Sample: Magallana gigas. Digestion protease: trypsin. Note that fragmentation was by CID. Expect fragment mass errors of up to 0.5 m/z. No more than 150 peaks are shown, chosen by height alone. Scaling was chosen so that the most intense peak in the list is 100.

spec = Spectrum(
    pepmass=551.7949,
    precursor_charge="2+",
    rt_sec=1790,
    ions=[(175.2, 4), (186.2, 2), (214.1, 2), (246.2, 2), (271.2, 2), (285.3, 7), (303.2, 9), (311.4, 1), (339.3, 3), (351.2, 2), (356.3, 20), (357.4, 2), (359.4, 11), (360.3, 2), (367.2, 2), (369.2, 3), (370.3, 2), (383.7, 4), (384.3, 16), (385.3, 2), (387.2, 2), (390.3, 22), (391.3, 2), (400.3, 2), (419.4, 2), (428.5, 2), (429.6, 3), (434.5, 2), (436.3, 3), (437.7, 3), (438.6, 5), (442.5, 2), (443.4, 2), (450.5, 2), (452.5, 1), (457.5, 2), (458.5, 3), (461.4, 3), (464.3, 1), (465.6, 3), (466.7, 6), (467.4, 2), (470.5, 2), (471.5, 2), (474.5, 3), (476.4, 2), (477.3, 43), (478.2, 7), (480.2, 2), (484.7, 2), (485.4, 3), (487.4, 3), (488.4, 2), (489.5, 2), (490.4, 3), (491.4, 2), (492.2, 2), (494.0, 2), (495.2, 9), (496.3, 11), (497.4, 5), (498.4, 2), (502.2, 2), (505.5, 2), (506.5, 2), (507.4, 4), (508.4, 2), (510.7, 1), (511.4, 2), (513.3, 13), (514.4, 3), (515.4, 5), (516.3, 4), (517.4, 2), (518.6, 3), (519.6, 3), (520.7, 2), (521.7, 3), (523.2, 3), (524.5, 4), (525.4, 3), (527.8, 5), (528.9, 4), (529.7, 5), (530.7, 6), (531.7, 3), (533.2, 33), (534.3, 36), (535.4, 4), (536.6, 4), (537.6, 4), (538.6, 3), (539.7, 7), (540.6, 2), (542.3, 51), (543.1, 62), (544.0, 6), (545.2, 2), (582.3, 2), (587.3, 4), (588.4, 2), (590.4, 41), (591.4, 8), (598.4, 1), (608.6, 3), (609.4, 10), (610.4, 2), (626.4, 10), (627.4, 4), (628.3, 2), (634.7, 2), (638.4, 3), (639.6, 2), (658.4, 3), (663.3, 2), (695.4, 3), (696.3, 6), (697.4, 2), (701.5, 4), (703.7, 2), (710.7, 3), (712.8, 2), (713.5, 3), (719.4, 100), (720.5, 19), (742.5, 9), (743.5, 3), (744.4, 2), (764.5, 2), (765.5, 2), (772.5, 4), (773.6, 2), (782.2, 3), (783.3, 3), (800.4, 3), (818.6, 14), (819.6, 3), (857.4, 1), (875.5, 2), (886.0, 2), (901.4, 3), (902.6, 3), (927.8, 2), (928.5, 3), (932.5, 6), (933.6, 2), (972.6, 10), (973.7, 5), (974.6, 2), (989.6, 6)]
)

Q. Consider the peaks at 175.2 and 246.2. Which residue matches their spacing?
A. Measured gap 71.0 versus residue mass 71.0: a match to alanine (A).

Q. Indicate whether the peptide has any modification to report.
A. No, there is none to report.

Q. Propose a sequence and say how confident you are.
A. {"IGNVELSSGAR": "99%"}

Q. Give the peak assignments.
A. 175.2 -> y1, 246.2 -> y2, 303.2 -> y3, 356.3 -> a4, 384.3 -> b4, 385.3 -> b4 iso1, 390.3 -> y4, 391.3 -> y4 iso1, 477.3 -> y5, 478.2 -> y5 iso1, 495.2 -> y10^2 or b5-18, 496.3 -> b5-17, 497.4 -> b5-17 iso1, 513.3 -> b5, 514.4 -> b5 iso1, 543.1 -> p-18^2, 590.4 -> y6, 591.4 -> y6 iso1, 609.4 -> b6-17, 610.4 -> b6-17 iso1, 626.4 -> b6, 627.4 -> b6 iso1, 701.5 -> y7-18, 713.5 -> b7, 719.4 -> y7, 720.5 -> y7 iso1, 818.6 -> y8, 819.6 -> y8 iso1, 928.5 -> b10, 972.6 -> y10-17, 973.7 -> y10-17 iso1, 989.6 -> y10

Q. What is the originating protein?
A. Basement membrane-specific heparan sulfate proteoglycan core protein (CGI_10025660, K1R6E6), residues 1625 to 1635; it is shared, with other genes numbering 1.

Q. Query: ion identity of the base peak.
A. m/z 719.4 is y7: the last 7 residues (ELSSGAR), charge 1+.